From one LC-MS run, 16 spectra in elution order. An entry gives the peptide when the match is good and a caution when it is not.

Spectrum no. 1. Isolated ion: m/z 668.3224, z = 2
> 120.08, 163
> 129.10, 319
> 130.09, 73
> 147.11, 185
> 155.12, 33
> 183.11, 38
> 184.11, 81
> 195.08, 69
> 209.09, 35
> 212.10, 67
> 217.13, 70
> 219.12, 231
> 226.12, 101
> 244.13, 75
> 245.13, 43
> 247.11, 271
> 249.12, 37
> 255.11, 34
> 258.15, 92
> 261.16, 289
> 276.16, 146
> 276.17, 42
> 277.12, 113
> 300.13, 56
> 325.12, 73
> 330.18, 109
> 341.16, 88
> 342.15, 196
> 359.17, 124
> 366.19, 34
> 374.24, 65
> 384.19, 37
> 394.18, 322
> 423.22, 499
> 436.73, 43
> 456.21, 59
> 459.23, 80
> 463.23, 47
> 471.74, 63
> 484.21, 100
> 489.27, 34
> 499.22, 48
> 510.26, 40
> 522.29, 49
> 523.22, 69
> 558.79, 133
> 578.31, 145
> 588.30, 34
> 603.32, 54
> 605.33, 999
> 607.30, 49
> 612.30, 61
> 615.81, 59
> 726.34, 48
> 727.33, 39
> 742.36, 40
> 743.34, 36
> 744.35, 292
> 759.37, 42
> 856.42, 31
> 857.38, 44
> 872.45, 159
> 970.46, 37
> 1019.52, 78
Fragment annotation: no ion series assigned
Putative peptide: unknown
Measured neutral mass: 1334.630 Da

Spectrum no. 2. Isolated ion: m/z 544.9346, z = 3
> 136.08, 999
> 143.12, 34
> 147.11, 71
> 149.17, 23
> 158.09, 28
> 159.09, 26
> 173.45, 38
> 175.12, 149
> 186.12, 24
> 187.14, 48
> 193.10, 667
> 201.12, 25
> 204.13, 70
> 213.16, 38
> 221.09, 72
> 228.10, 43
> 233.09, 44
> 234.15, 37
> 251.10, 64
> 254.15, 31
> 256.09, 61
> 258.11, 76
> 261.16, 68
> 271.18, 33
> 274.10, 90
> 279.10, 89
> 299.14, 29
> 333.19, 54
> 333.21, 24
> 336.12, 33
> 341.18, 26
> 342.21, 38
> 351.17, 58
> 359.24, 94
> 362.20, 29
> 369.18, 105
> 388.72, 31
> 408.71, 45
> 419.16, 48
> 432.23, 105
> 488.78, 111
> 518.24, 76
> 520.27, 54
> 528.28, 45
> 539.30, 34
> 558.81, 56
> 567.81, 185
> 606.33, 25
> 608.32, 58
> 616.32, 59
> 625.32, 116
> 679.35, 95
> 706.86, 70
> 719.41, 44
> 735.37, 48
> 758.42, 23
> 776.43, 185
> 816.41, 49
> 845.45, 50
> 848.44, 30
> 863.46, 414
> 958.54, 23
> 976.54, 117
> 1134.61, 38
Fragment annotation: no ion series assigned
Putative peptide: unknown
Measured neutral mass: 1631.782 Da

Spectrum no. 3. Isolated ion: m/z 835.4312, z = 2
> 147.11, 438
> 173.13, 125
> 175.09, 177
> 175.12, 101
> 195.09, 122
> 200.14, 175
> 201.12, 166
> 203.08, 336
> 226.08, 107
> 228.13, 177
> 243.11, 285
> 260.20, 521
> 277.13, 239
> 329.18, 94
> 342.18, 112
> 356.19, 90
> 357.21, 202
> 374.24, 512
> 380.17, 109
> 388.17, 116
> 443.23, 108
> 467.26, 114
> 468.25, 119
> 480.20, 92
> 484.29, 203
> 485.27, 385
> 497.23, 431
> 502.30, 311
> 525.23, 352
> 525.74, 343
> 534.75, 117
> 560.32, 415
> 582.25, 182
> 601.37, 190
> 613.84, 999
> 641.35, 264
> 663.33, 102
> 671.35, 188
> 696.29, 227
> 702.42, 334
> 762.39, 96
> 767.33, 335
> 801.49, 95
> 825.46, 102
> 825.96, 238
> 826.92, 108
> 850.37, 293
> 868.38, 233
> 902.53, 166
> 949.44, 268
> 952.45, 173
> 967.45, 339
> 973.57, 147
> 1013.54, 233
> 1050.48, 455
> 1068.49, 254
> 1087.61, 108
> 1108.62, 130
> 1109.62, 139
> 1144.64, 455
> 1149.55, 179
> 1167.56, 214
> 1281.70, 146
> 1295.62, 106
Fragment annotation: 147.11 y1 +K; 260.20 y2 +L; 374.24 y3 +N; 502.30 y4 +Q; 601.37 y5 +V; 702.42 y6 +T; 801.49 y7 +V; 902.53 y8 +T; 973.57 y9 +A; 1087.61 y10 +N; 1144.64 y11 +G; 1281.70 y12 +H; 641.35 y12++; 203.08 b2 +MA; 388.17 b4 +GQ; 525.23 b5 +H; 582.25 b6 +G; 696.29 b7 +N; 767.33 b8 +A; 868.38 b9 +T; 967.45 b10 +V; 1068.49 b11 +T; 534.75 b11++; 1167.56 b12 +V; 1295.62 b13 +Q; 357.21 y3-NH3; 484.29 y4-H2O; 485.27 y4-NH3; 850.37 b9-H2O; 949.44 b10-H2O; 1050.48 b11-H2O; 525.74 b11-H2O++; 1149.55 b12-H2O; 175.09 a2; 497.23 a5; 173.13 int. TV-CO; 195.09 int. HG; 200.14 int. VQ-CO; 201.12 int. TV; 228.13 int. VQ; 243.11 int. QN; 329.18 int. TVQ; 342.18 int. VQN; 356.19 int. QNL; 380.17 int. GQHG; 443.23 int. TVQN
Putative peptide: MAGQHGNATVTVQNLK with an M+1 precursor, 90%
PTMs: none
Elemental formula: C69H117N23O23S
Intensity explained: 75%
Measured neutral mass: 1668.848 Da (M+1 peak)
Order not shown by the fragments: M1-A2, G3-Q4

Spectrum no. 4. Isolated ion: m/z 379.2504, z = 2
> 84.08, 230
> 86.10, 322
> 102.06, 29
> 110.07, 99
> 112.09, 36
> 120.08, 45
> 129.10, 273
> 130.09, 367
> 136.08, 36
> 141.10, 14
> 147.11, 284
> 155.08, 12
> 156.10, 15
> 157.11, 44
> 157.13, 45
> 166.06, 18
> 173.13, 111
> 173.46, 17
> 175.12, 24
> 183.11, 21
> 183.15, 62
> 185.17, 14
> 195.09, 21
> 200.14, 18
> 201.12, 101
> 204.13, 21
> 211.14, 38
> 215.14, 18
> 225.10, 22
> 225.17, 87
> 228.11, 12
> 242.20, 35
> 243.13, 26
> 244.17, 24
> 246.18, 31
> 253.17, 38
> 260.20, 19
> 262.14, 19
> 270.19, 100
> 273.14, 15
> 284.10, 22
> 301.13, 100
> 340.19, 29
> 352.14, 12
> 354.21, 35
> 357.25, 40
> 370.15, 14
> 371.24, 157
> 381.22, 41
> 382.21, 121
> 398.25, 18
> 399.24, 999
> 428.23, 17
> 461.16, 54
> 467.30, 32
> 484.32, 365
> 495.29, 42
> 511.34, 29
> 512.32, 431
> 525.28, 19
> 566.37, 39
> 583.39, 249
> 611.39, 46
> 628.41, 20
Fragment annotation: no ion series assigned
Putative peptide: no peptide assigned
Measured neutral mass: 756.486 Da

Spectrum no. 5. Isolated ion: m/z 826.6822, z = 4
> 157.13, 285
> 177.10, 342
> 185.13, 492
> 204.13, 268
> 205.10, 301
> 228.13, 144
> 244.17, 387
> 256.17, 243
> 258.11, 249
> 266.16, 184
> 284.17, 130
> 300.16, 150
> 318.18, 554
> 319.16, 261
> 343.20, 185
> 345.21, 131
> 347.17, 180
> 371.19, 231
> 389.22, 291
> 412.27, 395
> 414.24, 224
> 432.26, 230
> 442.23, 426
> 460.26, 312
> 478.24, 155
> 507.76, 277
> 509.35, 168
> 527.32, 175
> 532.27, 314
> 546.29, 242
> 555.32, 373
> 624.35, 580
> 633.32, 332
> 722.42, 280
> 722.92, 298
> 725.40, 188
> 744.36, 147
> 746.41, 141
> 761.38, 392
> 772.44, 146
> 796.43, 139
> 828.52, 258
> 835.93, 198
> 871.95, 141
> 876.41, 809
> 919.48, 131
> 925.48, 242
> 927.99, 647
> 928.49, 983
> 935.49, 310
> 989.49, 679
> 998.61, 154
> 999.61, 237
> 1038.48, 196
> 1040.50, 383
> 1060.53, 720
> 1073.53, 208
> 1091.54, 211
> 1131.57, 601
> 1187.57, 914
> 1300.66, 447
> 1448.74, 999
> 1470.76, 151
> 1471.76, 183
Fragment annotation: no ion series assigned
Putative peptide: no peptide assigned
Measured neutral mass: 3302.700 Da

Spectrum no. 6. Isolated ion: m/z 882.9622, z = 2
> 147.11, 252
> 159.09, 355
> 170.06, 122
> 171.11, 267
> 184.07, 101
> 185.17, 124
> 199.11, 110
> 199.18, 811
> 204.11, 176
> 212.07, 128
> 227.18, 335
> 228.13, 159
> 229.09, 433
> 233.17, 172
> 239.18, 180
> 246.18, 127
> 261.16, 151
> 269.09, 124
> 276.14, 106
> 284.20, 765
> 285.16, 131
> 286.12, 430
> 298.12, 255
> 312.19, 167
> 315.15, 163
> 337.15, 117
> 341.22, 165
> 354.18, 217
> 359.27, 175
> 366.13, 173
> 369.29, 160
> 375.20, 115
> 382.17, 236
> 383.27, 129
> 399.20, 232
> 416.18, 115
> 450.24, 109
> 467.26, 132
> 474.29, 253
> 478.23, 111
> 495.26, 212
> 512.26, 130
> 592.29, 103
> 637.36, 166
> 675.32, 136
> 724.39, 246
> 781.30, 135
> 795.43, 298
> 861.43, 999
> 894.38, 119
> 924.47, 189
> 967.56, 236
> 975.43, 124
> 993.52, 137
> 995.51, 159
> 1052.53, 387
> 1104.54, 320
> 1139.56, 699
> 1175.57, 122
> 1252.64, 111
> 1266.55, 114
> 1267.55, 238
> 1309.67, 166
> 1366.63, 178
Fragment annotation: no ion series assigned
Putative peptide: no peptide assigned
Measured neutral mass: 1763.910 Da
A peptide near this m/z would explain some peaks: IINNGLSGAEASYDLVK [z=2] - 147.11 y1; 227.18 b2; 246.18 y2; 341.22 b3; 359.27 y3; 474.29 y4; 637.36 y5; 724.39 y6; 795.43 y7; 924.47 y8; 995.51 y9; 1052.53 y10; 1139.56 y11; 1252.64 y12; 1309.67 y13

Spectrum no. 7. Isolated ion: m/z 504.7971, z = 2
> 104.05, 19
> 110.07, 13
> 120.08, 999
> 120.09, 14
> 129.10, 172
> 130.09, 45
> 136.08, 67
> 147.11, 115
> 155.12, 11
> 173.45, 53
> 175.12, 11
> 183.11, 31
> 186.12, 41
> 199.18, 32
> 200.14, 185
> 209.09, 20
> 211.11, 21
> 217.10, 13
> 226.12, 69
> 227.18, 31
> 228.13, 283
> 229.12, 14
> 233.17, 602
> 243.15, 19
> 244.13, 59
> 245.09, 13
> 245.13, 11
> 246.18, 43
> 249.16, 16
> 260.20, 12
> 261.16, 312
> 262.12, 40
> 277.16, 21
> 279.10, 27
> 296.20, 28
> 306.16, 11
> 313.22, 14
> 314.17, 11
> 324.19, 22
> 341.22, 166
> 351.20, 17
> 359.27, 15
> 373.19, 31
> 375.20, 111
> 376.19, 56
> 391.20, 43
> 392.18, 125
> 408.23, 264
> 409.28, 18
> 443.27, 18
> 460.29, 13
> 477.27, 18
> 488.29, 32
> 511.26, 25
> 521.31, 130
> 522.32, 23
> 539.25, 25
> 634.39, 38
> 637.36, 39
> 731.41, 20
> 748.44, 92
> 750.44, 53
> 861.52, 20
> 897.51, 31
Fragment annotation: 147.11 y1 +K; 408.23 y3 +FN; 521.31 y4 +I; 634.39 y5 +I; 861.52 y7 +LN; 261.16 b2 +FL; 375.20 b3 +N; 488.29 b4 +I; 748.44 b6 +IF; 129.10 y1-H2O; 130.09 y1-NH3; 243.15 y2-H2O; 244.13 y2-NH3; 391.20 y3-NH3; 731.41 b6-NH3; 233.17 a2; 460.29 a4; 199.18 int. II-CO; 200.14 int. LN-CO; 227.18 int. II; 228.13 int. LN; 262.12 int. FN; 341.22 int. LNI; 120.08 Imm-F
Putative peptide: FLNIIFNK, 98%
PTMs: none
Elemental formula: C50H77N11O11
Precursor mass error: -0.7 ppm
Intensity explained: 77%
Source protein: Glutamyl-tRNA reductase (hemA, Q8R687)
Measured neutral mass: 1007.580 Da
Order not shown by the fragments: none

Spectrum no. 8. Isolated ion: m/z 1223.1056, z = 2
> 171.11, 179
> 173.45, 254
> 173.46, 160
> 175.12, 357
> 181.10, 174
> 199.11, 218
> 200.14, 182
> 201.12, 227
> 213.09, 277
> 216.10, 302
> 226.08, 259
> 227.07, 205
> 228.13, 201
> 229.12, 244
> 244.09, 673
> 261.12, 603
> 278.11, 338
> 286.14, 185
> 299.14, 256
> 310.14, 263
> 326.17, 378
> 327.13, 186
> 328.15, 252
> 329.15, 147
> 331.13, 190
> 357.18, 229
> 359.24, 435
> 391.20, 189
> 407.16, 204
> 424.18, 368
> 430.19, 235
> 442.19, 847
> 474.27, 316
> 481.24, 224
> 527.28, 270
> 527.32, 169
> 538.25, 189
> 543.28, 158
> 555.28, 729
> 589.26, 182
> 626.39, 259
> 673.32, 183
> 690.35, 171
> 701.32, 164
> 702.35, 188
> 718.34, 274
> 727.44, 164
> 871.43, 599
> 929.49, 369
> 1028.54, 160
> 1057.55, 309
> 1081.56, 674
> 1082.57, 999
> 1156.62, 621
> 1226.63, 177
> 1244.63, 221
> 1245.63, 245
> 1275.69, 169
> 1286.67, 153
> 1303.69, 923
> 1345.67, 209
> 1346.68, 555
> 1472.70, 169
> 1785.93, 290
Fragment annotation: no ion series assigned
Putative peptide: none found
Measured neutral mass: 2444.197 Da
A peptide near this m/z would explain some peaks: KLGIDVTSDQVFPTENLYYNQ [z=2] - 261.12 y2; 424.18 y3; 527.32 b5; 626.39 b6; 727.44 b7; 929.49 b9; 1057.55 b10; 1156.62 b11; 1303.69 b12

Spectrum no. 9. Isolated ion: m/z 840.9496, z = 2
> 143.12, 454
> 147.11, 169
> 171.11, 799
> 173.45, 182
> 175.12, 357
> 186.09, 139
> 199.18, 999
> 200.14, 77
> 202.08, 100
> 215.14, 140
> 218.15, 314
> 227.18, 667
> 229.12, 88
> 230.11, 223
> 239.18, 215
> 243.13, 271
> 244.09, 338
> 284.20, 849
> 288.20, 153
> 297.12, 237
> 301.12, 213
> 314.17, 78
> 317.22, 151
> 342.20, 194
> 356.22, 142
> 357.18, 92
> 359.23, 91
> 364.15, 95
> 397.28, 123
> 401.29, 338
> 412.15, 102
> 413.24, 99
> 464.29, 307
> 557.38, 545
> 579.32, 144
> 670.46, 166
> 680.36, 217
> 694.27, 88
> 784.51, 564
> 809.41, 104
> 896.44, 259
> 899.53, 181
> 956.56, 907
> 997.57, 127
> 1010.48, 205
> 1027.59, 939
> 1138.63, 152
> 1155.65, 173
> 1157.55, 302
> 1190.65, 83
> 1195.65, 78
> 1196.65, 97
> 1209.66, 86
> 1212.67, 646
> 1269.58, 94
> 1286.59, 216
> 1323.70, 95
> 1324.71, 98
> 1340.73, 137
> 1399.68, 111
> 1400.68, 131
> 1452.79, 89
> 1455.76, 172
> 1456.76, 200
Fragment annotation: no ion series assigned
Putative peptide: no reliable match
Measured neutral mass: 1679.885 Da
A peptide near this m/z would explain some peaks: LLDQGQAGDNIGVLLR [z=2] - 175.12 y1; 227.18 b2; 288.20 y2; 342.20 b3; 401.29 y3; 557.38 y5; 670.46 y6; 784.51 y7; 899.53 y8; 956.56 y9; 1027.59 y10; 1155.65 y11; 1212.67 y12; 1340.73 y13; 1455.76 y14

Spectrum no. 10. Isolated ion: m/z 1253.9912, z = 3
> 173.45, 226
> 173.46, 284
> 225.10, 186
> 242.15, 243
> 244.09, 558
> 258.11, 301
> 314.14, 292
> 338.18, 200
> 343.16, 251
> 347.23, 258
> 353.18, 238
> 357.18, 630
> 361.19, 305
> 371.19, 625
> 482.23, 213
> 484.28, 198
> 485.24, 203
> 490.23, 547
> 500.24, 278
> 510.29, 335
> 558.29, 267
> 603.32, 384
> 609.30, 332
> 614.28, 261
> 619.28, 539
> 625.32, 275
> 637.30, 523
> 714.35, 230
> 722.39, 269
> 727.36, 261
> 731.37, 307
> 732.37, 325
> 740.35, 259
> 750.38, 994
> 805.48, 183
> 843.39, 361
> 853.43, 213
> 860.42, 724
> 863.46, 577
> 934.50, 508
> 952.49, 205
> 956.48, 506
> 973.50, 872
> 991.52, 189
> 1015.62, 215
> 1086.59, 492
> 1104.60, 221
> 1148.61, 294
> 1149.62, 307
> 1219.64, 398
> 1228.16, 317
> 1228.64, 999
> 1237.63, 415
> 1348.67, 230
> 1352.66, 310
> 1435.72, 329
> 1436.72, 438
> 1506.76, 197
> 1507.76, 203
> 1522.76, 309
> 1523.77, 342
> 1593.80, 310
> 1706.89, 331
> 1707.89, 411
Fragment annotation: no ion series assigned
Putative peptide: no peptide assigned
Measured neutral mass: 3758.952 Da

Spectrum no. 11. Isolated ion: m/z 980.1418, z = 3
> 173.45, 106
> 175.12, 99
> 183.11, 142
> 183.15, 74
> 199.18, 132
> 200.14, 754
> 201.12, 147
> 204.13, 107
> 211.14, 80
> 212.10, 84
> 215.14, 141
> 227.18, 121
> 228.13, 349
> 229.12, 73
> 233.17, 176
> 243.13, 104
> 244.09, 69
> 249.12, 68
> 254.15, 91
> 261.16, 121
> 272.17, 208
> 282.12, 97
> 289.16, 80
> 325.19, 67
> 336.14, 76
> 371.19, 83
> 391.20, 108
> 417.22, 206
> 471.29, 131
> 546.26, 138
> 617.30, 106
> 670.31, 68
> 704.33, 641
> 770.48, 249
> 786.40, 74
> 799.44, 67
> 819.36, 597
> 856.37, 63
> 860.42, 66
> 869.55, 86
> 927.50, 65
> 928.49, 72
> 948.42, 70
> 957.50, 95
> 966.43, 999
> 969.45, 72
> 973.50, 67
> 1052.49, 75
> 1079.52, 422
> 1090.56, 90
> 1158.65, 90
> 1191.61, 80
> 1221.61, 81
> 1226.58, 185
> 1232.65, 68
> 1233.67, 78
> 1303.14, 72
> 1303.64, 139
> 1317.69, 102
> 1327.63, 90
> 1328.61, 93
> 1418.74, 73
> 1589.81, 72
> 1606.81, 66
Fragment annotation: no ion series assigned
Putative peptide: unidentified
Measured neutral mass: 2937.404 Da

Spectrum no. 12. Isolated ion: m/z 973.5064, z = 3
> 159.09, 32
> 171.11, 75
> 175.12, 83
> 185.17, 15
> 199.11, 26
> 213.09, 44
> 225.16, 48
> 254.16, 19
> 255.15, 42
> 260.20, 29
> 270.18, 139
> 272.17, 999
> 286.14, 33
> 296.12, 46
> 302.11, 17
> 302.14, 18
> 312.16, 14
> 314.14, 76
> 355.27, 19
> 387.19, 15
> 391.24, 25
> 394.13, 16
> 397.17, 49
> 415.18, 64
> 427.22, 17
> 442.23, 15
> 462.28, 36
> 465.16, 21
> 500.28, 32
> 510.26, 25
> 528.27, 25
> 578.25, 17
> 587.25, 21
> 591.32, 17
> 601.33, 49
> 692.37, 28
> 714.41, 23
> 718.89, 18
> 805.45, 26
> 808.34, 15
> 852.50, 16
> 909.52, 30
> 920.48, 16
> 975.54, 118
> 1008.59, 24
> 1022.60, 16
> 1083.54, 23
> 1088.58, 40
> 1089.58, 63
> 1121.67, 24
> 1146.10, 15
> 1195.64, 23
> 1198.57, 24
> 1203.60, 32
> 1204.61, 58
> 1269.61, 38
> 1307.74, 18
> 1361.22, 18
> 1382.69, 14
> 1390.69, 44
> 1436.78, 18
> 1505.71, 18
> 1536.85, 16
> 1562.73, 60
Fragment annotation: no ion series assigned
Putative peptide: unknown
Measured neutral mass: 2917.497 Da
A peptide near this m/z would explain some peaks: TPDTIVAVRPLSEGVIADYDITEAMIK [z=3] - 199.11 b2; 260.20 y2; 314.14 b3; 391.24 y3; 415.18 b4; 462.28 y4; 528.27 b5; 591.32 y5; 692.37 y6; 805.45 y7; 920.48 y8; 1083.54 y9; 1198.57 y10; 1269.61 y11; 1382.69 y12; 1436.78 b14

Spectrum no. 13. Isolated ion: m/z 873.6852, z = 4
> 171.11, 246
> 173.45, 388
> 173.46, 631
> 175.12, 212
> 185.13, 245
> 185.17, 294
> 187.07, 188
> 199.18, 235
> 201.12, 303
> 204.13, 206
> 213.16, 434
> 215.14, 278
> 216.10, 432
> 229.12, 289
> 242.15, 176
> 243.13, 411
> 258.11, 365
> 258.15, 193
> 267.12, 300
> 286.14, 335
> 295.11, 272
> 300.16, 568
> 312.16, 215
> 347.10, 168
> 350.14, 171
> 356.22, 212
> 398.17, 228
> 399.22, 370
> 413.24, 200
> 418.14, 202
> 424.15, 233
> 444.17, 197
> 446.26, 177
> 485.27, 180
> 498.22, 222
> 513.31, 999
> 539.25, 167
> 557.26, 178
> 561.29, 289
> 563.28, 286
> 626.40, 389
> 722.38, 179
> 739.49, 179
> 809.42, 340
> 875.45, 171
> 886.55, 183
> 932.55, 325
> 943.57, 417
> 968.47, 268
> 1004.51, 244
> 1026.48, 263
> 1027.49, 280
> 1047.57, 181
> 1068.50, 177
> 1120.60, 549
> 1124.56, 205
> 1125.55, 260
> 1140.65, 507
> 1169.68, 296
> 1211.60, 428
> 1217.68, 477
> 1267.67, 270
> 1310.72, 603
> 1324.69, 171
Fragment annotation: no ion series assigned
Putative peptide: not identified
Measured neutral mass: 3490.712 Da

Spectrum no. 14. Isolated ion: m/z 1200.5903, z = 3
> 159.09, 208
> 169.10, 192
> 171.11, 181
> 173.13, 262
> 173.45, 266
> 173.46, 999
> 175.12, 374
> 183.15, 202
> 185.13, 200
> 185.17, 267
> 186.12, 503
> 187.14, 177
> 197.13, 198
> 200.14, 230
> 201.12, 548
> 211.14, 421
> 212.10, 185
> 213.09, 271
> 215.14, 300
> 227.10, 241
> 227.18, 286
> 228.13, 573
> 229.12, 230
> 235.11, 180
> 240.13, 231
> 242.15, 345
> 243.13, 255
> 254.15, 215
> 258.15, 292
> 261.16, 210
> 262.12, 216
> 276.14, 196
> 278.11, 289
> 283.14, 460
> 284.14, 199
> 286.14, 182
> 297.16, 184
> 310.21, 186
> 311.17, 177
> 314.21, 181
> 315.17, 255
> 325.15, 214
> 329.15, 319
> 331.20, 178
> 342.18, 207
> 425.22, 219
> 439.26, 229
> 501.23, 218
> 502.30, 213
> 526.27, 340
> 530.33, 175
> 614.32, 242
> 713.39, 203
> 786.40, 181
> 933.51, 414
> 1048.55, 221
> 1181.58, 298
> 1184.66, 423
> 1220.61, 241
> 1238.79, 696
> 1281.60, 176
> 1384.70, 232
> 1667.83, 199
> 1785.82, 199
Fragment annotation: 425.22 y3 +FMK; 526.27 y4 +T; 329.15 b4; 713.39 b8; 311.17 y5-H2O++; 1181.58 y10-H2O; 186.12 a3
Putative peptide: VGGDLSALIVNPNADEHIYSYGDGNEIFITFMK, 60%
Measured neutral mass: 3598.749 Da

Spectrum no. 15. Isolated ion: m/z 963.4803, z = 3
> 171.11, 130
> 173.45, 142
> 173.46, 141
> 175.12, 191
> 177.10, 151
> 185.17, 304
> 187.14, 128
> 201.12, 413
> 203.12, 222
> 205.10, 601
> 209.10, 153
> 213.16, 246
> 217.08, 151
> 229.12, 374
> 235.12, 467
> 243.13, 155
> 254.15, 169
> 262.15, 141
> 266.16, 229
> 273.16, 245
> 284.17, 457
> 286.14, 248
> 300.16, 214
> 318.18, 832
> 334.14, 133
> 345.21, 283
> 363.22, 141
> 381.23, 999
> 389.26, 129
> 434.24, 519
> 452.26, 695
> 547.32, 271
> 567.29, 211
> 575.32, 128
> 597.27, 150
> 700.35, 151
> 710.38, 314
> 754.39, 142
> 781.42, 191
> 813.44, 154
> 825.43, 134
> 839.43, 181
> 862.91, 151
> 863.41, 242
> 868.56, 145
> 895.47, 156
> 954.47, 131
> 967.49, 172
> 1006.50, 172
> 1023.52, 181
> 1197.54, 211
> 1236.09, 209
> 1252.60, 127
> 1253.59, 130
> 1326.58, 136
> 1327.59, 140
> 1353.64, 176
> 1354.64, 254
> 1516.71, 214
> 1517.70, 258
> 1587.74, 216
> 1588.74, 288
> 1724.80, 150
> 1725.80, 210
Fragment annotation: no ion series assigned
Putative peptide: no reliable match
Measured neutral mass: 2887.419 Da

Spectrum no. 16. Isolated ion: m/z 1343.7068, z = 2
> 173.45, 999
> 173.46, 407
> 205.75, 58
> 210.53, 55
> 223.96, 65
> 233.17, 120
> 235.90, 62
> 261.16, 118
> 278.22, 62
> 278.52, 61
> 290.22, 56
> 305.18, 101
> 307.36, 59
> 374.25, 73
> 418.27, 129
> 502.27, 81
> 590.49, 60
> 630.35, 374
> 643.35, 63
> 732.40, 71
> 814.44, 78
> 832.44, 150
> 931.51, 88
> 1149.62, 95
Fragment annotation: no ion series assigned
Putative peptide: unassigned
Measured neutral mass: 2685.399 Da

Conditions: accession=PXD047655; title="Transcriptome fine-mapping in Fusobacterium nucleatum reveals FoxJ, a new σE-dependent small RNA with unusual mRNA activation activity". This sample is of Fusobacterium nucleatum subsp. nucleatum ATCC 23726 origin. Sample conditions: strain: ATCC 23726; material: cells; genome: NZ_CP028109.1. Enzymatic digestion was performed using trypsin. MS/MS on Orbitrap Fusion, fragmentation by HCD.